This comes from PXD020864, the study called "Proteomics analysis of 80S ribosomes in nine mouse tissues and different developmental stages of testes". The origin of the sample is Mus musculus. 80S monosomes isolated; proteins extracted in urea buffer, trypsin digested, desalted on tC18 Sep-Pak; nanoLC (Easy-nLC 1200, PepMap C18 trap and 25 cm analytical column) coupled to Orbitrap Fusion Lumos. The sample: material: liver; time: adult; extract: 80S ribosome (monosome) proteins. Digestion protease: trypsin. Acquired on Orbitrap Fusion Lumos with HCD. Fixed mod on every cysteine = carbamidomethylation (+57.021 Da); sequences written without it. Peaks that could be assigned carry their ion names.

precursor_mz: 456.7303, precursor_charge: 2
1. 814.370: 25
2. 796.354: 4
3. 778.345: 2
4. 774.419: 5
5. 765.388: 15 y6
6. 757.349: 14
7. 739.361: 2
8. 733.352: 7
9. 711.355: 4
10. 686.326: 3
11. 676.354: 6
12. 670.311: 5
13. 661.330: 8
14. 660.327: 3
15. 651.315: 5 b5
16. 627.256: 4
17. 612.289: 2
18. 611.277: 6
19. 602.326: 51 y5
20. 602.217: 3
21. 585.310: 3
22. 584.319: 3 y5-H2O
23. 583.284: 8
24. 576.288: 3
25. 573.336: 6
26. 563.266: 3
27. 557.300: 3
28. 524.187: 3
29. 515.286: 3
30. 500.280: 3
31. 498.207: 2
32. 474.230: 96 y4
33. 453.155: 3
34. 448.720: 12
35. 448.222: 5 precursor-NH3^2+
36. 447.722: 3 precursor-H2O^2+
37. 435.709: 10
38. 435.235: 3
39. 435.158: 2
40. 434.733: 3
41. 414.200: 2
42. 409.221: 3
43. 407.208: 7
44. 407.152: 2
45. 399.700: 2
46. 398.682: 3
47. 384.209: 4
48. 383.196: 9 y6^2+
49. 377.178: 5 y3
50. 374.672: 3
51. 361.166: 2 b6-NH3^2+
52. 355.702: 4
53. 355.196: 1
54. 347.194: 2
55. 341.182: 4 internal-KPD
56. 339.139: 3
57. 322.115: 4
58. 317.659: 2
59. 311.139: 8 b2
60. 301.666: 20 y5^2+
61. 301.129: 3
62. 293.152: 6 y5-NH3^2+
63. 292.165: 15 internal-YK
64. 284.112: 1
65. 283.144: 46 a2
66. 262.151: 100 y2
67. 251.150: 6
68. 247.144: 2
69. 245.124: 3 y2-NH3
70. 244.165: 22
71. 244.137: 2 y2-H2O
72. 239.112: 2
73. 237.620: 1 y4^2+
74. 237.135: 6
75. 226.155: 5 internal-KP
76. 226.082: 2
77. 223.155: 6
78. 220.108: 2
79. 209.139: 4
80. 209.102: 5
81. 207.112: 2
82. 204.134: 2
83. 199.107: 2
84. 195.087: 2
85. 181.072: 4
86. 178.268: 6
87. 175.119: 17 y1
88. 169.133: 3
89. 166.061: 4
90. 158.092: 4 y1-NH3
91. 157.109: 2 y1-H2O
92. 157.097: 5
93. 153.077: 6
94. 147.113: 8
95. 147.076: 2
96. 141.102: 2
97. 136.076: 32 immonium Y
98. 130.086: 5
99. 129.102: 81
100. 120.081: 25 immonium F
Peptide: FYKPDSR
ID confidence: 0.99
Modified residues: none
Molecular formula: C42H61N11O12
Intensity explained: 54%
Bond coverage: 6 of 6
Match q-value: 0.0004
From protein: Large ribosomal subunit protein uL3m (Mrpl3, Q99N95)
Residues: 155-161